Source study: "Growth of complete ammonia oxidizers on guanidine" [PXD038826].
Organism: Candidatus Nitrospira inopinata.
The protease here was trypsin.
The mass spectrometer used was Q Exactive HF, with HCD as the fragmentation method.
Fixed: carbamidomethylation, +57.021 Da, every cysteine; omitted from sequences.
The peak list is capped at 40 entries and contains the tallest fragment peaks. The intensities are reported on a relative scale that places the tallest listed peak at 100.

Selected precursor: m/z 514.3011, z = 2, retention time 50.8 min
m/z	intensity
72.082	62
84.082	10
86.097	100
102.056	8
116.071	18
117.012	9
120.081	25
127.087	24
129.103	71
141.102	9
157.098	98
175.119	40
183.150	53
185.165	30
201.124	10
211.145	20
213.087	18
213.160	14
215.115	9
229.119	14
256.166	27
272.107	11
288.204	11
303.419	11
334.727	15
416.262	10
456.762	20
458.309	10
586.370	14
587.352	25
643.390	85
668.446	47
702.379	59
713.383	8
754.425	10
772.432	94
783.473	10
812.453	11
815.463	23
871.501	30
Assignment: (carb)-LVEGGLQIR, very likely
Formula: C44H78N14O14
Cleavages seen: 7 of 8
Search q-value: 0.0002
Species: Candidatus Nitrospira
Neutral mass: 1026.588 Da
Fragment assignments: 72.082 (V immonium), 86.097 (L/I immonium), 102.056 (E immonium), 129.103 (a1+), 157.098 (b1+), 175.119 (y1+), 201.124 (internal VE-CO), 229.119 (internal VE), 256.166 (b2+), 288.204 (y2+), 416.262 (y3+), 586.370 (y5+), 643.390 (y6+), 754.425 (y7-H2O+), 772.432 (y7+), 871.501 (y8+)